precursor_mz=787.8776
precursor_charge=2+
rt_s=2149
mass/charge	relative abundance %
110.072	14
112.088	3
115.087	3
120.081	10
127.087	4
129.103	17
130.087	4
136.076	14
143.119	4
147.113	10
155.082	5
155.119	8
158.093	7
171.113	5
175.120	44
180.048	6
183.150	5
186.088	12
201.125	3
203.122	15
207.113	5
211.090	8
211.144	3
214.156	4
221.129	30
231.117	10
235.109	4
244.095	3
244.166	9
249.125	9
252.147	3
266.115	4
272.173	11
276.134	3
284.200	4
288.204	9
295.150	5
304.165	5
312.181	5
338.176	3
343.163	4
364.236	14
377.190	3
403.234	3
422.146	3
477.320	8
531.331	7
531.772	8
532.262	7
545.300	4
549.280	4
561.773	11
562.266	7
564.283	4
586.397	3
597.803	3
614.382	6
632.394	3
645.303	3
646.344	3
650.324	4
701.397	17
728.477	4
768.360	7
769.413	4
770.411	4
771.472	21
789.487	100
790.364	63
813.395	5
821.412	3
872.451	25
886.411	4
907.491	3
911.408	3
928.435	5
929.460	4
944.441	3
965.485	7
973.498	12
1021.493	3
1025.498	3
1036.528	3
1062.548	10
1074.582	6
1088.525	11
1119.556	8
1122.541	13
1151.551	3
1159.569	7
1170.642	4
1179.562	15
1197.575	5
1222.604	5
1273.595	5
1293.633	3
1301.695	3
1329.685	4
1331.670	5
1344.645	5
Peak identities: 175.120 y1+ | 531.331 y5+ | 872.451 y8+ | 973.498 y9+ | 1088.525 y10+ | 1159.569 y11+ | 1273.595 y12+ | 1344.645 y13+ | 231.117 b2+ | 158.093 y1-NH3+ | 203.122 a2+ | 112.088 immonium R-NH3
Ranked matches:
#1 VMANADTPEDALTAR | confident
Monoisotopic mass: 1573.7406 Da | Error: +0.0 ppm | Residues whose order the peaks leave open: V1-M2, P8-D10, A11-A14

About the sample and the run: Peptides were generated by digestion with trypsin. The method of fragmentation was HCD.